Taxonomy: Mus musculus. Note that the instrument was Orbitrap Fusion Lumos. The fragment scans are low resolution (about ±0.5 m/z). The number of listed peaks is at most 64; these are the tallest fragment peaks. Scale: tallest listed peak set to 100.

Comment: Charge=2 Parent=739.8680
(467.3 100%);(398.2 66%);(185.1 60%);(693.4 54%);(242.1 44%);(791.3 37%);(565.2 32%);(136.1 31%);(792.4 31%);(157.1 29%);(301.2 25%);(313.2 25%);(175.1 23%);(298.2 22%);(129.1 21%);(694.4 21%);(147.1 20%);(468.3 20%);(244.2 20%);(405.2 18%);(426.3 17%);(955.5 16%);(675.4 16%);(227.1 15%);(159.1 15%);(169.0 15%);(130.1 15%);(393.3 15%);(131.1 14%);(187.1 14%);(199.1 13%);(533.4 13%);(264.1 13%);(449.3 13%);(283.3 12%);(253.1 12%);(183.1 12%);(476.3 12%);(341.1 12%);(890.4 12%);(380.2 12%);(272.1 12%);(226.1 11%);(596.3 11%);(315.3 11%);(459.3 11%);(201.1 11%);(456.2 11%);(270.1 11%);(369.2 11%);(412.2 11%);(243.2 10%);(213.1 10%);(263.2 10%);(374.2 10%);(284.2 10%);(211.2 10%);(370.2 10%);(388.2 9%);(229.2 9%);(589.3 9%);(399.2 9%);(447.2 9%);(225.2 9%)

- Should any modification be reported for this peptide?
  Yes - phosphorylation on S10.

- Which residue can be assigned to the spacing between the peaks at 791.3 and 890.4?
  The residue matching the gap of 99.1 is valine (V), residue mass 99.1.

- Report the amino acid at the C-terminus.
  Lysine, i.e. K.

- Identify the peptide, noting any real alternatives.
  LALQYVPEPS(+79.97)PGK (prob. 0.95)

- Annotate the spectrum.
  129.1 -> y1-18; 136.1 -> imm Y; 147.1 -> y1; 157.1 -> a2; 185.1 -> b2; 187.1 -> y2-17; 298.2 -> b3; 301.2 -> y3; 398.2 -> a4; 426.3 -> b4; 467.3 -> y5-98; 565.2 -> y5; 589.3 -> b5; 596.3 -> y6-98; 693.4 -> y7-98; 791.3 -> y7; 890.4 -> y8; 955.5 -> y9-98

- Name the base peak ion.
  The signal at m/z 467.3 corresponds to y5-98, namely the last 5 residues (PSPGK), charge 1+ after loss of phosphoric acid.